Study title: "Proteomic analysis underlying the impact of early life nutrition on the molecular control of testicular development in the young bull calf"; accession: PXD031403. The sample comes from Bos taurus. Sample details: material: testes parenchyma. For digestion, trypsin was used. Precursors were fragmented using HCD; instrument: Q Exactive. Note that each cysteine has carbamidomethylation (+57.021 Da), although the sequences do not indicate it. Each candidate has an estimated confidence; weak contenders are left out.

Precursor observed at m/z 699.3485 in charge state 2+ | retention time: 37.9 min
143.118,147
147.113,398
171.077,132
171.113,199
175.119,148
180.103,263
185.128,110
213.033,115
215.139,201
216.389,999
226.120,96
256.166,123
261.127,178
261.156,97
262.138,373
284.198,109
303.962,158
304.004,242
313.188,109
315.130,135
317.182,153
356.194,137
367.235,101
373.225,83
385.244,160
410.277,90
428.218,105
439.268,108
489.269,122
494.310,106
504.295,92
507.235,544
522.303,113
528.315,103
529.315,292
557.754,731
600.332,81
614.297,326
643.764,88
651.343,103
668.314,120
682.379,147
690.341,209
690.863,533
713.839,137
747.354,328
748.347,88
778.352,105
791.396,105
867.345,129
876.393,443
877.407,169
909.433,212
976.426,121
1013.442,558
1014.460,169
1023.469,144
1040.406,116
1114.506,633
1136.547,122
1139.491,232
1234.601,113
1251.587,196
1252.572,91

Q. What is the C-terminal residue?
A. Lysine, written K.

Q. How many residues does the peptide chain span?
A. The peptide has 12 residues.

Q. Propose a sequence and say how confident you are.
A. GLITHEEENLDK, 99%

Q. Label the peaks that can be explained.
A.
147.113 → y1
262.138 → y2
489.269 → y4
747.354 → y6
876.393 → y7
1013.442 → y8
507.235 → y8++
1114.506 → y9
557.754 → y9++
614.297 → y10++
171.113 → b2
284.198 → b3
385.244 → b4
522.303 → b5
651.343 → b6
909.433 → b8
1023.469 → b9
1136.547 → b10
1251.587 → b11
367.235 → b4-H2O
504.295 → b5-H2O
143.118 → a2
494.310 → a5
690.341 → prec-H2O++
215.139 → int IT

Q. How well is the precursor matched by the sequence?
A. The expected m/z is 699.3490, making the error -0.7 ppm.